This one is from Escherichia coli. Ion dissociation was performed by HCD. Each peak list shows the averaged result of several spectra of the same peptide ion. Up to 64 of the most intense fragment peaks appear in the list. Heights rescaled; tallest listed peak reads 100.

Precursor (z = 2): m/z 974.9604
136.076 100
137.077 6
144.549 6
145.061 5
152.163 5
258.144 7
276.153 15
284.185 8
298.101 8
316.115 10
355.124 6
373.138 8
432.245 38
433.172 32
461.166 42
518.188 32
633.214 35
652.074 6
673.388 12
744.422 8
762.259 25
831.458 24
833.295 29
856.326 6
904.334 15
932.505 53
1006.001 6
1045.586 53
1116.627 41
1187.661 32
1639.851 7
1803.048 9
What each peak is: 276.153 [y2+] | 432.245 [y4+] | 673.388 [y6+] | 744.422 [y7+] | 831.458 [y8+] | 932.505 [y9+] | 1045.586 [y10+] | 1116.627 [y11+] | 1187.661 [y12+] | 298.101 [b3+] | 461.166 [b4+] | 518.188 [b5+] | 633.214 [b6+] | 762.259 [b7+] | 833.295 [b8+] | 904.334 [b9+] | 258.144 [y2-H2O+] | 433.172 [a4+] | 316.115 [int DEA] | 373.138 [int GDEA] | 136.076 [Y immonium] | 137.077 [Y immonium isotope]
Peptide call: Q[-17.0265]ADYGDEAALTSALQGVEK (99%)
PTMs: cyclisation to pyroglutamate on Q1 | Chemical formula: C83H129N21O33 | Matched intensity: 91% | Protein: Quinone oxidoreductase 2 (qorB, P39315) | Residues: 50-68 | Protein's organism: Escherichia coli | Residues the ladder does not order: Q1-D3, L14-Q15, G16-V17, E18-K19